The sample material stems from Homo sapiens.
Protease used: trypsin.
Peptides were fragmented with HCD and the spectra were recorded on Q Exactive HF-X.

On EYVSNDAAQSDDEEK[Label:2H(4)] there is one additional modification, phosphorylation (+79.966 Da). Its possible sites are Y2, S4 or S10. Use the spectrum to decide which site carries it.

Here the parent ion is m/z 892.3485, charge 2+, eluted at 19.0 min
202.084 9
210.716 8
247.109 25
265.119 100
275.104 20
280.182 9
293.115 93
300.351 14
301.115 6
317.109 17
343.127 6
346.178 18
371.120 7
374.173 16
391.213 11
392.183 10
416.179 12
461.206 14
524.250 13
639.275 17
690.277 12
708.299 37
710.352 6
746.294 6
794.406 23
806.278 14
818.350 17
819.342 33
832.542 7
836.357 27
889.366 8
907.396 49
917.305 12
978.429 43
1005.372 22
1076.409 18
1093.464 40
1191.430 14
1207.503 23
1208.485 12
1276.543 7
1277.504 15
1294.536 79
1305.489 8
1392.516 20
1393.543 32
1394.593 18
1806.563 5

ion(s): y6 at 806.278, y8 at 1005.372 and y9 at 1076.409 | fits: S10 | does not fit: S4. The site that agrees with b2 at 293.115, y8 at 1005.372 and y12 at 1392.516 is S10 and not Y2. The position is S10, as in EYVSNDAAQS[Phospho]DDEEK[Label:2H(4)].

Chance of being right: 0.99
Ions assigned:
internal-SN: 202.084
a2: 265.119
b2-H2O: 275.104
y2: 280.182
b2: 293.115
internal-NDA: 301.115
internal-SND: 317.109
b3-H2O: 374.173
y3-H2O: 391.213
b3: 392.183
internal-VSND: 416.179
b4-H2O: 461.206
y4: 524.250
y5: 639.275
b6-H2O: 690.277
y6-H3PO4: 708.299
y13++: 746.294
y6: 806.278
y7-H3PO4: 836.357
y8-H3PO4: 907.396
y7-NH3: 917.305
b9: 978.429
y8: 1005.372
y9: 1076.409
y10-H3PO4: 1093.464
y10: 1191.430
y11-H3PO4: 1207.503
b12-H3PO4: 1277.504
y12-H3PO4: 1294.536
y11: 1305.489
y12: 1392.516